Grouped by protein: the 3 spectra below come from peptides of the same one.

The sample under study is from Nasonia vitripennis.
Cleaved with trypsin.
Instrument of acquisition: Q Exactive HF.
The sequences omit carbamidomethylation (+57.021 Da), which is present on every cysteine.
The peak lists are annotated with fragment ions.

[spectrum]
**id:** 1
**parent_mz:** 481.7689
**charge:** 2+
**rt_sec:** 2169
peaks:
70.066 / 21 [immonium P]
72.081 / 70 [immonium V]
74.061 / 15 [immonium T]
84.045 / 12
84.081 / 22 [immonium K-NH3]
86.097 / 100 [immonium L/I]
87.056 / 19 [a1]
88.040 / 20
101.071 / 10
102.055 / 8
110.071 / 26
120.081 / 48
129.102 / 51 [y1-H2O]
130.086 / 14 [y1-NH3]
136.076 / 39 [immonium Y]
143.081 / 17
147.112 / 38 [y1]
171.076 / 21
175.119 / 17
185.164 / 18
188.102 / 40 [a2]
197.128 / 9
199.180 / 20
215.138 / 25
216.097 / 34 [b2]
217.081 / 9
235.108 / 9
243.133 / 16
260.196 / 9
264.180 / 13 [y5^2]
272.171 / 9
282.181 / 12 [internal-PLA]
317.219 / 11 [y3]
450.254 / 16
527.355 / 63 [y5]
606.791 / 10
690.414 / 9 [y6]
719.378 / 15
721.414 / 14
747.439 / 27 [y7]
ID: NTGYPLAVK - 99%

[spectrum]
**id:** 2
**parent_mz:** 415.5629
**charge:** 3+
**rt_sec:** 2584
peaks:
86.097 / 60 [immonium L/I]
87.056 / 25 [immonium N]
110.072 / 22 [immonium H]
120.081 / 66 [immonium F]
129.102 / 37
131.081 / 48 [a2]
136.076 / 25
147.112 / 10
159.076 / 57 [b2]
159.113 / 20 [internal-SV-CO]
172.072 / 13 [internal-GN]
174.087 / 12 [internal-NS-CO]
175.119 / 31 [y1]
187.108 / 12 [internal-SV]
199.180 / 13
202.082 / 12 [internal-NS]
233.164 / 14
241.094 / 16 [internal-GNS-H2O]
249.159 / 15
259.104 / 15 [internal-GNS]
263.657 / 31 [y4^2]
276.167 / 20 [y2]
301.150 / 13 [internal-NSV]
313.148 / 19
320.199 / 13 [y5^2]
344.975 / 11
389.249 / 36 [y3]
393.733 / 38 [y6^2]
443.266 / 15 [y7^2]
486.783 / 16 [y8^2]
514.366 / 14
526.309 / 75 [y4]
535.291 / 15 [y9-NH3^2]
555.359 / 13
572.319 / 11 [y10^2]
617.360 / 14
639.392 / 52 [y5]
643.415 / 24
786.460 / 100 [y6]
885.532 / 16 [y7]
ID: TGNSVFLHITR - 99%

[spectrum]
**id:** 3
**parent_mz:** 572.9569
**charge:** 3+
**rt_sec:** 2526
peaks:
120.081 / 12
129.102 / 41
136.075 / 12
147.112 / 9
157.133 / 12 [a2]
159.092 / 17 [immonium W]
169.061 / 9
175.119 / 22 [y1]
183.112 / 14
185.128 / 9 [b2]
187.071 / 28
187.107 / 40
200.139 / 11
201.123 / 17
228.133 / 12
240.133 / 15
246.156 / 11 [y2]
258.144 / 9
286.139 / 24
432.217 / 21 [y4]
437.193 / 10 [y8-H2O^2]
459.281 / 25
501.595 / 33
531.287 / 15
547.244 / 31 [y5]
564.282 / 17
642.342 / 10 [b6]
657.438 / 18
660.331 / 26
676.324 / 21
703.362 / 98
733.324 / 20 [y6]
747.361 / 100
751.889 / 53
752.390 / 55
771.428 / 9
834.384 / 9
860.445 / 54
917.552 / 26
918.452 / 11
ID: IAEKEALAGTWDGEAR - 99%
Probably mixed in: EGVLSEENLR, 2+, precursor 573.29. Ions: 187.071 = b2, 286.139 = b3, 531.287 = y4, 660.331 = y5, 747.361 = y6, 860.445 = y7

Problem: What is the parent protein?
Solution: Ubiquitin carboxyl-terminal hydrolase (100122689, A0A7M7TC85).

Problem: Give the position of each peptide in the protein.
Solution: TGNSVFLHITR (60-70), IAEKEALAGTWDGEAR (150-165), NTGYPLAVK (229-237).

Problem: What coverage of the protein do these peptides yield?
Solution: covered=36; length=801 residues; coverage=4%